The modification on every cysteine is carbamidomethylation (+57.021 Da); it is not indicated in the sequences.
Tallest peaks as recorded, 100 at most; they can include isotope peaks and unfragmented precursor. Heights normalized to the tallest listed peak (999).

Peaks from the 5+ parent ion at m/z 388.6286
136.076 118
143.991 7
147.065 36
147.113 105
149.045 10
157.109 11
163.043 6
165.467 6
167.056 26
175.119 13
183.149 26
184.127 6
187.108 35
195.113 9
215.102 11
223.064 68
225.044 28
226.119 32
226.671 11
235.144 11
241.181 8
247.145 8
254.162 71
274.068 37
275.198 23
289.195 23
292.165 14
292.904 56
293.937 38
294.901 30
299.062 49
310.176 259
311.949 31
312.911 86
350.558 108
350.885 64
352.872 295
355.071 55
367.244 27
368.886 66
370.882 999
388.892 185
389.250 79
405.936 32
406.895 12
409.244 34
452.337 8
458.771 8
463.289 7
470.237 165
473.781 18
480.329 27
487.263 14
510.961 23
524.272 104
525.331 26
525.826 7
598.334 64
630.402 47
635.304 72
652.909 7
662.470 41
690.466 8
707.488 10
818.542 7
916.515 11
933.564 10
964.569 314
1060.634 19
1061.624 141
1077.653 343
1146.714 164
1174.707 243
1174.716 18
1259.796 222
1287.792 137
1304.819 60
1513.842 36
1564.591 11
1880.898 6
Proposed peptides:
#1 RPTDKPLRLPLQDVYK, probability 0.99
Elemental formula: C88H147N25O24
Mass error: +0.8 ppm
Cleavages seen: 11 of 15
Fragment assignments: 1077.653 b9 | 964.569 b8 | 310.176 y2 | 1174.707 b10 | 1259.796 a11 | 470.237 b4 | 1146.714 a10 | 1287.792 b11 | 136.076 Y immonium | 147.113 y1 | 524.272 y4 | 635.304 y5-NH3 | 254.162 b2 | 598.334 b5 | 1513.842 b13-NH3 | 187.108 internal DV-CO | 409.244 y3 | 480.329 internal PLRL | 367.244 internal PLR | 510.961 b13+++ | 1060.634 b9-NH3 | 473.781 b8-H2O++ | 292.165 y2-H2O | 215.102 internal DV | 690.466 internal PLRLPL

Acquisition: Sample organism: Verticillium dahliae JR2. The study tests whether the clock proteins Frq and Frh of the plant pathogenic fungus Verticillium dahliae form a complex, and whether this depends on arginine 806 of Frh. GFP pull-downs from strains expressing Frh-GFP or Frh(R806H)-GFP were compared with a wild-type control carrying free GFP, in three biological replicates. Recorded for this sample: strain: JR2; material: mycelium; medium: simulated xylem medium; time: 2 days; extract: GFP pull-down eluate. Enzymatic digestion was performed using trypsin. Instrument | Q Exactive HF. The software merged each recognised isotope cluster into one peak at charge 1.